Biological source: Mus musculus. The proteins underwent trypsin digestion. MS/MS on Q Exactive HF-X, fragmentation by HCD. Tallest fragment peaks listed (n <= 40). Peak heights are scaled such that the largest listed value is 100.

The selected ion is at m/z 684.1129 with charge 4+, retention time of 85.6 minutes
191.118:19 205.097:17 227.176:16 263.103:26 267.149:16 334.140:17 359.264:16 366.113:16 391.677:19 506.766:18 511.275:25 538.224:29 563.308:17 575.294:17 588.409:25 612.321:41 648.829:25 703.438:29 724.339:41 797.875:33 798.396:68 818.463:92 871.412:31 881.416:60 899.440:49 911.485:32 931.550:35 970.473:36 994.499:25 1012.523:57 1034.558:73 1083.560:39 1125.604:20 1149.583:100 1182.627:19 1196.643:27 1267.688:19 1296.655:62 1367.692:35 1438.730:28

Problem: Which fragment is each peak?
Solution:
ion	m/z
y3	359.264
y5	588.409
y6	703.438
y7	818.463
y8	931.550
y9	1034.558
y10	1149.583
y10^2+	575.294
y11	1296.655
y11^2+	648.829
y12	1367.692
y13	1438.730
y21^2+	1196.643
b9	970.473
b11	1182.627
b3-18	267.149
LL internal	227.176
FD internal	263.103
AFD internal	334.140
FDC internal	366.113

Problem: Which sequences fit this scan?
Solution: {"VANGQYSHLVLLAAFDCIDDTKLVK": 0.98}

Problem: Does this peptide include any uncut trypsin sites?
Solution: missed=1; after K22.

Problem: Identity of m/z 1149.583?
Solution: The identity of the m/z 1149.583 peak is y10: the last 10 residues (DCIDDTKLVK), charge 1+.